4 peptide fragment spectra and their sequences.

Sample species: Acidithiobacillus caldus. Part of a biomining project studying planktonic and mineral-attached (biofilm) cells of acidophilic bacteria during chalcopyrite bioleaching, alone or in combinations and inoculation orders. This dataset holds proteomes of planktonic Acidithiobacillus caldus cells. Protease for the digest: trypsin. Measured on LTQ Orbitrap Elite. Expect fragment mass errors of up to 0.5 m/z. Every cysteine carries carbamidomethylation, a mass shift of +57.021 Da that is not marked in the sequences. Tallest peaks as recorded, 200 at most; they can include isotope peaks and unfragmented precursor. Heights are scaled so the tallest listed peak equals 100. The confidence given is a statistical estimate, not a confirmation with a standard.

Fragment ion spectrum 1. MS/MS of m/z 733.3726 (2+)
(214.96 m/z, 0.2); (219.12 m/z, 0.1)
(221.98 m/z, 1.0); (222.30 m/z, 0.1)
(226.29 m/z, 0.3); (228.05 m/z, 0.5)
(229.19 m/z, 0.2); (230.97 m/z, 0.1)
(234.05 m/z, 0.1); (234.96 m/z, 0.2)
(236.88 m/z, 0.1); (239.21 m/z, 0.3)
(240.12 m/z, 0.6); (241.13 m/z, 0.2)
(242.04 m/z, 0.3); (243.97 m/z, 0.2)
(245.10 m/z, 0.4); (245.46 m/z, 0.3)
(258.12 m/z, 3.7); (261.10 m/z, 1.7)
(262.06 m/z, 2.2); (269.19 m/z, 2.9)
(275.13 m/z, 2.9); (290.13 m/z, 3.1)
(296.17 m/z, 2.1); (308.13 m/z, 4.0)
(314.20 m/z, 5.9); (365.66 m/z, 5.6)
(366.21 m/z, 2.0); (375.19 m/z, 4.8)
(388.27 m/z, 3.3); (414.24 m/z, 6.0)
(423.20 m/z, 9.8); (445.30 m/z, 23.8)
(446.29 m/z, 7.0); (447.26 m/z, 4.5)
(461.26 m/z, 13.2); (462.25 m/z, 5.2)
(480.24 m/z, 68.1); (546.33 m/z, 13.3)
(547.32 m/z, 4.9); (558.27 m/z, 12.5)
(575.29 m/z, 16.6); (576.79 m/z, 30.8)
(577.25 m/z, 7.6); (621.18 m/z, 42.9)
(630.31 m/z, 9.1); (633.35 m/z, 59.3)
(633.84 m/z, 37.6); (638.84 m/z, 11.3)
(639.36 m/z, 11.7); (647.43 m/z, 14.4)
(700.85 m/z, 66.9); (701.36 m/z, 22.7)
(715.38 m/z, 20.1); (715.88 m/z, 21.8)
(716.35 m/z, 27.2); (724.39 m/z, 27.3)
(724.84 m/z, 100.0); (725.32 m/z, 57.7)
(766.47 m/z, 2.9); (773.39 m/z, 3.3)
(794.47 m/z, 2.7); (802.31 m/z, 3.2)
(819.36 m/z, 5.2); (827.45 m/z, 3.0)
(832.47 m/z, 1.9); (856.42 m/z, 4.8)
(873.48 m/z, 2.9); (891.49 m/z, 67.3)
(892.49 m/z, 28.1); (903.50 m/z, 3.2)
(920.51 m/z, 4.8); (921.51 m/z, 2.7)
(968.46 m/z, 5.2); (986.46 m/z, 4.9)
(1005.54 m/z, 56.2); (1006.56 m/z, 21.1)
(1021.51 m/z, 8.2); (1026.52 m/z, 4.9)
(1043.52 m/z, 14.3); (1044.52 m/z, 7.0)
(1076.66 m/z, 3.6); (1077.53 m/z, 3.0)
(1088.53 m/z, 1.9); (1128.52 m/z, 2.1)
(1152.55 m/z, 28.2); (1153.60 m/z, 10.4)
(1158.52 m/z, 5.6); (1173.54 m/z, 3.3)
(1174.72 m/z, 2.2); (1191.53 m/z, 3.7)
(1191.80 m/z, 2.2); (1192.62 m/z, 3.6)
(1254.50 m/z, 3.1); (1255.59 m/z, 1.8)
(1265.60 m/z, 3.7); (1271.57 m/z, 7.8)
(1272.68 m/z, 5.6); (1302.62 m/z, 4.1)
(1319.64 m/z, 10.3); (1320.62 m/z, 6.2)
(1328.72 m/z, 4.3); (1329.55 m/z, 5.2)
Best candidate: SLIM[Oxidation]NPM[Oxidation]TTGLQK - 99%
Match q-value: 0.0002
Fragment matches:
724.84 precursor-18^2+
891.49 y8
633.35 y11^2+
725.32 precursor-17^2+
1005.54 y9
576.79 y10^2+
1152.55 y10
892.49 y8 M+1
445.30 y4
1006.56 y9 M+1
575.29 b5
647.43 y6
546.33 y5
461.26 b4
558.27 b5-17
1153.60 y10 M+1
1319.64 b12
630.31 y6-17
1021.51 b9
1320.62 b12 M+1
314.20 b3
462.25 b4 M+1
819.36 b7
920.51 b8
1302.62 b12-17
258.12 y2-17
1191.53 b11
1265.60 y11
1173.54 b11-18
388.27 y3
802.31 b7-17
903.50 b8-17
873.48 y8-18
275.13 y2
794.47 y7
921.51 b8 M+1
1174.72 b11-18 M+1
296.17 b3-18

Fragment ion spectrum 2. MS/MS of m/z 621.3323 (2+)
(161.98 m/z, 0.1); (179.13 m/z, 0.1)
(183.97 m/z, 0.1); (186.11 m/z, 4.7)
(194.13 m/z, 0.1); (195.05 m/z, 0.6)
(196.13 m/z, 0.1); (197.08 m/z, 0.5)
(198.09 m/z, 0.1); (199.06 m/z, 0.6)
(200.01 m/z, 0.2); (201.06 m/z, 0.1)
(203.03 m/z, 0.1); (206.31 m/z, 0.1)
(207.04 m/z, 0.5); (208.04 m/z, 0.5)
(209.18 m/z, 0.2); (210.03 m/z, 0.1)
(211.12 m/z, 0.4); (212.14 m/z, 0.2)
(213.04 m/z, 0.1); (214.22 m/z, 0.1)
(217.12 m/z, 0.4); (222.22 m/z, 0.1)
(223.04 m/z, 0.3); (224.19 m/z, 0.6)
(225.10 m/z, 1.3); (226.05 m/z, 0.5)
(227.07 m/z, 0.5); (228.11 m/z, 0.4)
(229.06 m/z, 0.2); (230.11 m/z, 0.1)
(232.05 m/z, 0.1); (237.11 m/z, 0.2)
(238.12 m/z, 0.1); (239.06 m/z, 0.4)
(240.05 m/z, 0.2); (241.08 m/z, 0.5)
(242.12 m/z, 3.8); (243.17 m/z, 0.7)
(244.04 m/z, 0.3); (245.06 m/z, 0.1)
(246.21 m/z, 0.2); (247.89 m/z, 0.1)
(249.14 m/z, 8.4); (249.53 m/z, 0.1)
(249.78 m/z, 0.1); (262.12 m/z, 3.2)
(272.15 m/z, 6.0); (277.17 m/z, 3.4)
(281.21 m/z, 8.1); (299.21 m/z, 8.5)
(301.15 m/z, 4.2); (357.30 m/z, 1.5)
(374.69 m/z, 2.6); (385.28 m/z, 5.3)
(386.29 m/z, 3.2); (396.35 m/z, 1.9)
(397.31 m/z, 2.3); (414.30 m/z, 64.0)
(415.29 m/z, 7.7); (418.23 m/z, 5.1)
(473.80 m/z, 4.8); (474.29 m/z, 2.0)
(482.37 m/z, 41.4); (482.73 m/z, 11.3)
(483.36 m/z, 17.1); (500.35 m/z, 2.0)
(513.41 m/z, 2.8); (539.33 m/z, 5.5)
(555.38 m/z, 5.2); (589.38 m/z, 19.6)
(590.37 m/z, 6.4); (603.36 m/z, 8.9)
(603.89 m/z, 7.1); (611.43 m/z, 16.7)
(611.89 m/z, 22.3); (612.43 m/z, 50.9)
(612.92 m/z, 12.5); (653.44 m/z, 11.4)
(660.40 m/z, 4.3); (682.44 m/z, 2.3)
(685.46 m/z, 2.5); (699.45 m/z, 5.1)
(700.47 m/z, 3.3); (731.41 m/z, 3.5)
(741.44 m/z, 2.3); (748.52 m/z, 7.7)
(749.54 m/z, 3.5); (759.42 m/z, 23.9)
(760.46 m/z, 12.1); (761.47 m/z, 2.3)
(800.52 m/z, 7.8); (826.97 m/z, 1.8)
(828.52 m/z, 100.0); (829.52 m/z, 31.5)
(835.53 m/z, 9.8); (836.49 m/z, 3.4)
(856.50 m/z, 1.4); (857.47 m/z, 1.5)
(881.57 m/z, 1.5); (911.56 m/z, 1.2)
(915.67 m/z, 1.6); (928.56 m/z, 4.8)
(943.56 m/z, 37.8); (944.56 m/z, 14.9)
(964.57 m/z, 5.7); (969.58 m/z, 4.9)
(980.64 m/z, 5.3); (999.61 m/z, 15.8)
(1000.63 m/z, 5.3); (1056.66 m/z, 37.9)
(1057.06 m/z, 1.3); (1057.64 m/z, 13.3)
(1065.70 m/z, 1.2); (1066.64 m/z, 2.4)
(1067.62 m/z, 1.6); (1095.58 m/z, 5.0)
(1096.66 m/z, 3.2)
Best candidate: GKIDPAAPMVDK - 99%
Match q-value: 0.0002
Fragment matches:
828.52 y8
414.30 b4
612.43 precursor-18^2+
1056.66 y10
943.56 y9
829.52 y8 M+1
589.38 y5
944.56 y9 M+1
653.44 b7
299.21 b3
281.21 b3-18
415.29 b4 M+1
590.37 y5 M+1
980.64 b10
1095.58 b11
186.11 b2
660.40 y6
731.41 y7
262.12 y2
1096.66 b11 M+1
397.31 b4-17

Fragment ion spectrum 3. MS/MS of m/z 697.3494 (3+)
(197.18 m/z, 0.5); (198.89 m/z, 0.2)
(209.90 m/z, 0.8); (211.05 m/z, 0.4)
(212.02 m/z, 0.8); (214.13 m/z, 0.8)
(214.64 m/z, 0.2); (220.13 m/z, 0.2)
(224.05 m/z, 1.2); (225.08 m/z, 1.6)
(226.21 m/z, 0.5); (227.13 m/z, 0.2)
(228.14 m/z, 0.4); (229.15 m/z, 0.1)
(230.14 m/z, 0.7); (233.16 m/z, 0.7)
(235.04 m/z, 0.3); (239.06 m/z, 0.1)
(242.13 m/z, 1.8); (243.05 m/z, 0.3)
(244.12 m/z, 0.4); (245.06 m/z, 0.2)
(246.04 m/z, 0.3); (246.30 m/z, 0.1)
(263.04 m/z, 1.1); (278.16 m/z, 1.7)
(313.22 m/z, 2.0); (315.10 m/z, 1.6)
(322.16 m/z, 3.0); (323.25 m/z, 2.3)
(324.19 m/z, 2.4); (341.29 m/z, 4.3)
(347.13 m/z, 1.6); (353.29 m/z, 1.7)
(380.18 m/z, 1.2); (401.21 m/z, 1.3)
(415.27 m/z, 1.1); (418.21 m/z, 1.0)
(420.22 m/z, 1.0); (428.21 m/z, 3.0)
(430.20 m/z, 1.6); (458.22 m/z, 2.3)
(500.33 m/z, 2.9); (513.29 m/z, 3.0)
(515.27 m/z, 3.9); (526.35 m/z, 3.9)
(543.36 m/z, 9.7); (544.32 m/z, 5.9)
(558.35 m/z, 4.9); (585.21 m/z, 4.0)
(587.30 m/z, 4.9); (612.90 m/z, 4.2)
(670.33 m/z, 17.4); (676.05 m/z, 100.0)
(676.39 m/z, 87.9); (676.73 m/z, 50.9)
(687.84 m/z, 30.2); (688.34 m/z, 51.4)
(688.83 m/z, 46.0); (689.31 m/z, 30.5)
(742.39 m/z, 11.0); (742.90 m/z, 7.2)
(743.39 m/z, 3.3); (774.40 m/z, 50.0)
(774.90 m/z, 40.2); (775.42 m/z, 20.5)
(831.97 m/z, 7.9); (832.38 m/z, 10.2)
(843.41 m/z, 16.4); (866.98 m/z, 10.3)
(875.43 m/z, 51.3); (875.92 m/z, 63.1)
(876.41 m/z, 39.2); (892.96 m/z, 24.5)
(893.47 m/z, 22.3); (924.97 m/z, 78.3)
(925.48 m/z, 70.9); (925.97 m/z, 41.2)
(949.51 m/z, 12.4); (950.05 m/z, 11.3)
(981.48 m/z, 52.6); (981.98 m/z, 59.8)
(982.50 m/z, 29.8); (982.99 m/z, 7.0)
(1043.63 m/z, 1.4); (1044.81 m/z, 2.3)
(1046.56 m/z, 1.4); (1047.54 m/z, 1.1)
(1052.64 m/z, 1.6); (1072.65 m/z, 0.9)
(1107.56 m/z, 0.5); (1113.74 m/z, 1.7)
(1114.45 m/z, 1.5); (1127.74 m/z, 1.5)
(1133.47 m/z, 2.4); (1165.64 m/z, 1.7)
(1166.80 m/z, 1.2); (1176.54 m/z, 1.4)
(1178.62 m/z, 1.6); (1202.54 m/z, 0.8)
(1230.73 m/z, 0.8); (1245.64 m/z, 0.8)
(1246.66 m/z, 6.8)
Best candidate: KIVSDGNGM[Oxidation]NAWVAWRNR - 90%
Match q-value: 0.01
Fragment matches:
924.97 y16^2+
981.48 y17^2+
875.43 y15^2+
774.40 y13^2+
688.83 y11^2+
949.51 b17-18^2+
832.38 y14^2+
543.36 b5
587.30 y9^2+
341.29 b3
515.27 a5
526.35 b5-17
324.19 b3-17

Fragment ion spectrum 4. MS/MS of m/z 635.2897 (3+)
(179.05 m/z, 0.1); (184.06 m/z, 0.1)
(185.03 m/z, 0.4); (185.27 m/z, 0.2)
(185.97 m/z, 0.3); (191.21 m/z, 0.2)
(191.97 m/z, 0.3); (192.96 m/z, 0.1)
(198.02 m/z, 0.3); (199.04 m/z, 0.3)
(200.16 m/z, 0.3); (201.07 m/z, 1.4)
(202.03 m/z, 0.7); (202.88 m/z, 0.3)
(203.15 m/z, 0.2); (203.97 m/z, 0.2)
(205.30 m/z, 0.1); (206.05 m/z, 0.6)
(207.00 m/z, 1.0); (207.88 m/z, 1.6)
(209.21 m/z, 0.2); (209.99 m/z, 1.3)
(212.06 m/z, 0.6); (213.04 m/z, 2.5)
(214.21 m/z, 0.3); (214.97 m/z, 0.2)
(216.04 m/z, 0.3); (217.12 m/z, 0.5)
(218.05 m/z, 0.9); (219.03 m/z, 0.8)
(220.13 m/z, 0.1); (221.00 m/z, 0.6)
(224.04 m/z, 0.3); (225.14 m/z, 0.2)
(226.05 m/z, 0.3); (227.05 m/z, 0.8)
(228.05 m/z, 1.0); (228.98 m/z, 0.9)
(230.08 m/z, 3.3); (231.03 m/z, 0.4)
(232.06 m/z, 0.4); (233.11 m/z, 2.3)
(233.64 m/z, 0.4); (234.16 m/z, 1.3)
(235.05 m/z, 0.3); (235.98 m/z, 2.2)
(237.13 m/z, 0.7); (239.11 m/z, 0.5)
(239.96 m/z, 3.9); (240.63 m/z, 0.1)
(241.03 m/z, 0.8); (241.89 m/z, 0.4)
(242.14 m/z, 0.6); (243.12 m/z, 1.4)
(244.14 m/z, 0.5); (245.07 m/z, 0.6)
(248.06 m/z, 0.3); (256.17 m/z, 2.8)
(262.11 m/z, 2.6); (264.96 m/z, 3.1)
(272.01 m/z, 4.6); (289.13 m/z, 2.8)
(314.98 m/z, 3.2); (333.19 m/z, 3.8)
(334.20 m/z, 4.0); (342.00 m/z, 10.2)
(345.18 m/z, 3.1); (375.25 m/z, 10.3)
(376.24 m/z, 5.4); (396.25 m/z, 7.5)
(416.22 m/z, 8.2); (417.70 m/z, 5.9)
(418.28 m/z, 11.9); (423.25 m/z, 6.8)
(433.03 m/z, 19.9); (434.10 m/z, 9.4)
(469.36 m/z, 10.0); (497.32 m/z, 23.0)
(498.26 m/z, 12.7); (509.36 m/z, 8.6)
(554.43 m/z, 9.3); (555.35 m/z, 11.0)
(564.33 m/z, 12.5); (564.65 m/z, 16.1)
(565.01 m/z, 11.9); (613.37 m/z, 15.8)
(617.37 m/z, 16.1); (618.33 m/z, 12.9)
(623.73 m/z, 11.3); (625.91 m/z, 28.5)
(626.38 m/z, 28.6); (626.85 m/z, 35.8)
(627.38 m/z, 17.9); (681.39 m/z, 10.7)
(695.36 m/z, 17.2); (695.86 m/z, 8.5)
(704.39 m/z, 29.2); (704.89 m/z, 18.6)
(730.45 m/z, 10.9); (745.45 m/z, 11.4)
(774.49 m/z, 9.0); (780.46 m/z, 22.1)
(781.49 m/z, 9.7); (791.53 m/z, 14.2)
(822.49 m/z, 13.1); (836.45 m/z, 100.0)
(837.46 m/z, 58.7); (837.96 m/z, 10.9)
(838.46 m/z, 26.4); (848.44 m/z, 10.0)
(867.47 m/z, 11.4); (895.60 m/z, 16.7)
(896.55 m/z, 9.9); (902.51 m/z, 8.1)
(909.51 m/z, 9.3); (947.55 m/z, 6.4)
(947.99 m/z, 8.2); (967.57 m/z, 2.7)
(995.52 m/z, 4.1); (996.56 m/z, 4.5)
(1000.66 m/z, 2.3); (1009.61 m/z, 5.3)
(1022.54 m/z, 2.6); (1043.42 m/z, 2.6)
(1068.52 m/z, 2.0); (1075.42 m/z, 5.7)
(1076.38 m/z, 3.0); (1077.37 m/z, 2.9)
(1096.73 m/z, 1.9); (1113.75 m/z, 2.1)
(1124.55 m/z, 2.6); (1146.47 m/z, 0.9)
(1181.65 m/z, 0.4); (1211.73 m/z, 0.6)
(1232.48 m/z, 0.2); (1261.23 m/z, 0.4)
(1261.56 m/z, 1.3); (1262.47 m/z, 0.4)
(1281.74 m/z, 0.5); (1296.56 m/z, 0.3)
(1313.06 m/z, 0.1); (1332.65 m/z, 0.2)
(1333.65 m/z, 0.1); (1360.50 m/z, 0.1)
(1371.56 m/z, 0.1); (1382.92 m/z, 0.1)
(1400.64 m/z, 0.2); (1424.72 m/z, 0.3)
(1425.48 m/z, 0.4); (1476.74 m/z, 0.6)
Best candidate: VAYYPGCALEGSGGPYDK - 99%
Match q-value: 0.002
Fragment matches:
626.85 y12^2+
704.39 y14^2+
625.91 b12-18^2+
497.32 b4
780.46 y8
695.36 y14-18^2+
867.47 y16^2+
781.49 y8 M+1
909.51 y9
1075.42 y11-18
995.52 b9
334.20 b3
1076.38 y11-18 M+1
1124.55 b10
262.11 y2
1022.54 y10
213.04 y3^2+